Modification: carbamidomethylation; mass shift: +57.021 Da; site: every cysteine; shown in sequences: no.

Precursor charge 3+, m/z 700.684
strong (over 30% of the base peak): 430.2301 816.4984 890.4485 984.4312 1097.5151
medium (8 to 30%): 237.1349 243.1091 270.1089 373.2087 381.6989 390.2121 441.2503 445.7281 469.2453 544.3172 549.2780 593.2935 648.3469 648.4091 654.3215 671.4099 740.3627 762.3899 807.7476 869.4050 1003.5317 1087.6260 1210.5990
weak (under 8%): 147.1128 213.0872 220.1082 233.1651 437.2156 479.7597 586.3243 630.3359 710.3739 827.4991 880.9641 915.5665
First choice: VHPGGTVNQILDEFYGPEK 99%
PTMs: none
Explained intensity: 68%
Bonds covered: 13 of 18
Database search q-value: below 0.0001
Protein match: Intermembrane lipid transfer protein VPS13B (VPS13B, Q7Z7G8)
Position in protein: 2923-2941
Neutral mass: 2099.030 Da
Ions assigned: 147.11 is y1; 373.21 is y3; 430.23 is y4; 593.29 is y5; 740.36 is y6; 869.41 is y7; 984.43 is y8; 1097.52 is y9; 1210.60 is y10; 237.13 is b2; 549.28 is b6; 648.35 is b7; 762.39 is b8; 381.70 is b8^2+; 890.45 is b9; 445.73 is b9^2+; 1003.53 is b10; 630.34 is b7-H2O; 437.22 is b9-NH3^2+; 243.11 is NQ internal
Another precursor seems to contribute: EPFLVPAPPPPLK/2 at m/z 701.41, with 586.32 is b5; 648.41 is y6; 816.50 is y8; 915.57 is y9

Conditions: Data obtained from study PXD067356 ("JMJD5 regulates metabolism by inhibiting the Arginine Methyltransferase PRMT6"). Species listed for the study: Homo sapiens and Mus musculus. Sample conditions: genotype: JMJD5 catalytically dead mutant. Proteins were digested with trypsin. Mass spectrometer: Orbitrap Fusion Lumos. Fragmentation method: HCD.